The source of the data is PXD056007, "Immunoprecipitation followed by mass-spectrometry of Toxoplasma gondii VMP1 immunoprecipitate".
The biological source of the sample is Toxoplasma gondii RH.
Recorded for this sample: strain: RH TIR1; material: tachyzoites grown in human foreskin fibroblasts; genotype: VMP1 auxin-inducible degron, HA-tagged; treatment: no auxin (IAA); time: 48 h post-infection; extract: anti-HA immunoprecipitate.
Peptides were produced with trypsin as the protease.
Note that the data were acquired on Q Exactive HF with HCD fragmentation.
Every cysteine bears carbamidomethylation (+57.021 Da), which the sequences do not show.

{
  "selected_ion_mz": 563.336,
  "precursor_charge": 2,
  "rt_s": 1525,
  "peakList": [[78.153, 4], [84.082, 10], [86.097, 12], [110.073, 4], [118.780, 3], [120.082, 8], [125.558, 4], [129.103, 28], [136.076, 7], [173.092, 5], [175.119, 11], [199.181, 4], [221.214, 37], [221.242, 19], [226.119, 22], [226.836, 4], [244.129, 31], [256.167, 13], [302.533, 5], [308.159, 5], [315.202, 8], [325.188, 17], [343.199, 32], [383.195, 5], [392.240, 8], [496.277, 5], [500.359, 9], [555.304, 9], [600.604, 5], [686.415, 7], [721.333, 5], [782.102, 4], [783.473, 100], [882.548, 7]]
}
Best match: DKVPGEVIIR (firm)
PTMs: none
Elemental formula: C50H88N14O15
Calculated mass: 1124.6554 Da
Backbone bonds with an ion: 6 of 9
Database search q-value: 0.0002
Order taken from the database: D1-K2, V7-I9
Annotation:
783.473,y7
343.199,b3
244.129,b2
226.119,b2-H2O
325.188,b3-H2O
86.097,imm. L/I
175.119,y1
84.082,imm. K-NH3
500.359,y4
392.240,y7^2+
315.202,y5^2+
882.548,y8
686.415,y6
383.195,int(VPGE)
496.277,int(PGEVI)